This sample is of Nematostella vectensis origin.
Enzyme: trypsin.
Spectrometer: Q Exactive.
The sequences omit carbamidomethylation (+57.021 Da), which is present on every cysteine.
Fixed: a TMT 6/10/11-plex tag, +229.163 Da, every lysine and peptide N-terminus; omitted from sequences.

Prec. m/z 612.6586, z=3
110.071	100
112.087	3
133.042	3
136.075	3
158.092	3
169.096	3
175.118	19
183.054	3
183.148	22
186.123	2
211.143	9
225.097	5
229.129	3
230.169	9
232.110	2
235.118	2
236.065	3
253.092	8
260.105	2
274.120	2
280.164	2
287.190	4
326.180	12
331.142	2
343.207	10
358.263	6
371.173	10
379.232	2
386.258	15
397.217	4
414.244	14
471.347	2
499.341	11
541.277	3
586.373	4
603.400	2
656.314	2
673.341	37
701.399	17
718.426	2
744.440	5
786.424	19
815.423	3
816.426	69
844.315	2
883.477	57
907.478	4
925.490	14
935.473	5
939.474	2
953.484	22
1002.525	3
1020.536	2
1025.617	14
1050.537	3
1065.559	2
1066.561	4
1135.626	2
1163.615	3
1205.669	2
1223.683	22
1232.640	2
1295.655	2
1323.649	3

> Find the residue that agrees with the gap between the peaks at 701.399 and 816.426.
The gap is 115.027, which matches aspartate (D), residue mass 115.027.

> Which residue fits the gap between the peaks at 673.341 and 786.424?
Gap 113.083: leucine or isoleucine (L/I), residue mass 113.084.

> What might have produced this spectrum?
GVISDDHPLCVAPAR
How sure: 0.99

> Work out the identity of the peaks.
110.071 = immonium H | 816.426 = b_6 | 883.477 = y_8 | 673.341 = y_6 | 953.484 = b_7 | 183.148 = int(PL-CO) | 786.424 = y_7 | 175.118 = y_1 | 701.399 = b_5 | 386.258 = b_2 | 925.490 = a_7 | 414.244 = y_4 | 326.180 = y_3-NH3 | 499.341 = b_3 | 371.173 = int(PLC) | 343.207 = y_3 | 211.143 = int(PL) | 230.169 = whole tag | 253.092 = int(DH) | 358.263 = a_2 | 225.097 = int(DH-CO) | 935.473 = b_7-H2O | 287.190 = b_1 | 586.373 = b_4 | 397.217 = y_4-NH3 | 1323.649 = b_10 | 133.042 = immonium C(cam) | 169.096 = int(AP) | 1163.615 = b_9 | 541.277 = int(PLCVA) | 158.092 = y_1-NH3 | 1050.537 = b_8 | 229.129 = y_2-NH3 | 112.087 = immonium R-NH3 | 235.118 = int(HP) | 1135.626 = a_9 | 1020.536 = y_9 | 331.142 = int(CVA) | 471.347 = a_3 | 1295.655 = a_10 | 232.110 = int(CV-CO) | 260.105 = int(CV) | 274.120 = int(LC) | 656.314 = y_6-NH3

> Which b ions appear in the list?
b1, b2, b3, b4, b5, b6, b7, b8, b9 and b10.